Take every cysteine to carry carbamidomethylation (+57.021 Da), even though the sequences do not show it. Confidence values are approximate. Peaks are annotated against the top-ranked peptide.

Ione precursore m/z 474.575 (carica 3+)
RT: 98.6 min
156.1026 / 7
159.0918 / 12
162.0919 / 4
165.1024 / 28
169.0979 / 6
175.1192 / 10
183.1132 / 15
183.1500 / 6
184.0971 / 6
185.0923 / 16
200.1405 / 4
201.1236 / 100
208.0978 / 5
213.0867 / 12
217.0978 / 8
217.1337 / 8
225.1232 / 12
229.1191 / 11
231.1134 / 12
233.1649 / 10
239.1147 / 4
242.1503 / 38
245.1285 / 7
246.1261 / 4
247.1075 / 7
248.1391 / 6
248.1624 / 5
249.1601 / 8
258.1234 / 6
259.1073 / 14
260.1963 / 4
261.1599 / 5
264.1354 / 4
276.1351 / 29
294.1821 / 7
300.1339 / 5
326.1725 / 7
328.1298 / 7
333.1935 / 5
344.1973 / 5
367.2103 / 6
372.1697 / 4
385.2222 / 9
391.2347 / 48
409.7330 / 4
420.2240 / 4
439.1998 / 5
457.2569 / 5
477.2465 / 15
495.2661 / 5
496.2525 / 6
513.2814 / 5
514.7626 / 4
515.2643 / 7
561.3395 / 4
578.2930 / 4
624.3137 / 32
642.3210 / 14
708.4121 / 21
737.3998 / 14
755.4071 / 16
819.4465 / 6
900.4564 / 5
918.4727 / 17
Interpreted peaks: a2 201.1236 | b2 229.1191 | y4-H2O(2+) 248.1391 | y2 248.1624 | y3-H2O 367.2103 | y3 385.2222 | internal-FQY 439.1998 | y4-H2O 495.2661 | y4-NH3 496.2525 | y4 513.2814 | y8-H2O(2+) 514.7626 | y5-H2O 624.3137 | y5 642.3210 | y6-H2O 737.3998 | y6 755.4071 | y7-H2O 900.4564 | y7 918.4727
Interpretation: DLFQYLEQHTK
Reliability: almost certain, 99%
Molecular formula: C65H96N16O20
Monoisotopic mass: 1420.6987 Da
Explained intensity: 36%
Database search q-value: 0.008
Source protein: acid phosphatase (101745576, A0A8R2AJB4)
Protein's organism: Bombyx mori
Observed mass: 1420.703 Da
Residues whose order the peaks leave open: D1-L2, F3-Q4, T10-K11

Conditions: The sample is from Bombyx mori. Sample conditions: material: whole animal; time: egg, freshly laid (white); stage: egg. Digestion of the proteins employed trypsin. Measured on Orbitrap Exploris 480 (HCD).